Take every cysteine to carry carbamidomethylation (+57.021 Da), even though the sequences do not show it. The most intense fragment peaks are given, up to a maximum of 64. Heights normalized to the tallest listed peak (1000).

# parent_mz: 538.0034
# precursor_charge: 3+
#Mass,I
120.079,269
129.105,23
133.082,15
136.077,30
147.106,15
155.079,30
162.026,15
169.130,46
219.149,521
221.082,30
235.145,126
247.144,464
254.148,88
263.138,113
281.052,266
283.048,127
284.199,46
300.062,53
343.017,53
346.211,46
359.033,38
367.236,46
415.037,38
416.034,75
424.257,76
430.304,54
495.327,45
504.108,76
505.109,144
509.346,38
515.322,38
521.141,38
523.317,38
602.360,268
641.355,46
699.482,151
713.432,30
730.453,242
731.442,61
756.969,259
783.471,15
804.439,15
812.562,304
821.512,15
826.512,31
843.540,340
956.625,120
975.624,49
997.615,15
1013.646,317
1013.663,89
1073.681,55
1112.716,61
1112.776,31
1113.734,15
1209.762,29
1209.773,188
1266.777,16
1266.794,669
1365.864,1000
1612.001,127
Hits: {"VFVGPVGLIKSIQVR": 0.99}
Share of listed intensity explained: 67%
Backbone bonds with an ion: 11 of 14
Neutral mass: 1610.988 Da
Residues the ladder does not order: I12-R15
Fragment ions: 515.322 y4; 602.360 y5 +S; 730.453 y6 +K; 843.540 y7 +I; 956.625 y8 +L; 1013.646 y9 +G; 1112.716 y10 +V; 1209.773 y11 +P; 1266.794 y12 +G; 1365.864 y13 +V; 756.969 y14²⁺ +F; 247.144 b2 +VF; 346.211 b3 +V; 713.432 y6-NH3; 826.512 y7-NH3; 219.149 a2; 1612.001 prec; 254.148 internal VGP; 284.199 internal GLI; 367.236 internal PVGL; 120.079 Imm-F

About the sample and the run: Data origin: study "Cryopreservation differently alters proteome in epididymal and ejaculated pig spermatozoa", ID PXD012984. Sample origin: Sus scrofa domesticus. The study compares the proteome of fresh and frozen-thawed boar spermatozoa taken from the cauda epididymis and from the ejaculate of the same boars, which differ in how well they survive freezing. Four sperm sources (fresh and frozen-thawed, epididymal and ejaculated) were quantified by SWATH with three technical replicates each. Sample details: material: spermatozoa. The proteins underwent trypsin digestion. Spectra were acquired on TripleTOF 5600.